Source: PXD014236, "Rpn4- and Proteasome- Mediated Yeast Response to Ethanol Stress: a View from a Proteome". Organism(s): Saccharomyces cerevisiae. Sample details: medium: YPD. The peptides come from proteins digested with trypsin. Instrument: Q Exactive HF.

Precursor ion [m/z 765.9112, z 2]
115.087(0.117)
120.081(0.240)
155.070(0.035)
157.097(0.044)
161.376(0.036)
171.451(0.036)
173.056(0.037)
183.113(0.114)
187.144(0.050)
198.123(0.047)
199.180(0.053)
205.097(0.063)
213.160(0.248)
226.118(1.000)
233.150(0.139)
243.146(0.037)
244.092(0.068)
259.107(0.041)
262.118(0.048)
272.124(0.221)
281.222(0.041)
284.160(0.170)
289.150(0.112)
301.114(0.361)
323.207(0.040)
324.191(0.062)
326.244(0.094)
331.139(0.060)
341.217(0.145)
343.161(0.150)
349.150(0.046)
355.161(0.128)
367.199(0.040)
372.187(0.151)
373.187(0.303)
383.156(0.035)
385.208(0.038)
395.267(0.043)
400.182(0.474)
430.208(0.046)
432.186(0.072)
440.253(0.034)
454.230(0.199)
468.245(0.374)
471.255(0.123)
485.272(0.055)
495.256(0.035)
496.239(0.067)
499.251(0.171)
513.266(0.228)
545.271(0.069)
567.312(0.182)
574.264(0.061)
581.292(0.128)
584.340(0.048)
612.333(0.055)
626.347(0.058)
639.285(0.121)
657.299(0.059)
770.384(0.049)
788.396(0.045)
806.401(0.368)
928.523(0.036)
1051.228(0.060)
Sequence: VGDQVLIPQFGGSTI, 0.99
Chemical formula: C69H111N17O22; Share of listed intensity explained: 44%; Backbone bonds with an ion: 8 of 14; Protein: 10 kDa heat shock protein, mitochondrial (HSP10, P38910); Measured neutral mass: 1529.808 Da; Termini: one end was not made by the enzyme; Residues the ladder does not order: V1-G2, P8-Q9, F10-S13, T14-I15
Fragment assignments:
ion	m/z
immonium F	120.081
b2	157.097
y2	233.150
FGG internal	262.118
b3	272.124
GDQ internal	301.114
VLI internal	326.244
QVL internal	341.217
DQV internal	343.161
FGGS internal	349.150
a4	372.187
PQF internal	373.187
b4-NH3	383.156
b4	400.182
PQFG internal	430.208
a5	471.255
b5	499.251
PQFGGS internal	574.264
y6	581.292
a6	584.340
b6	612.333
y8-H2O	788.396
y8	806.401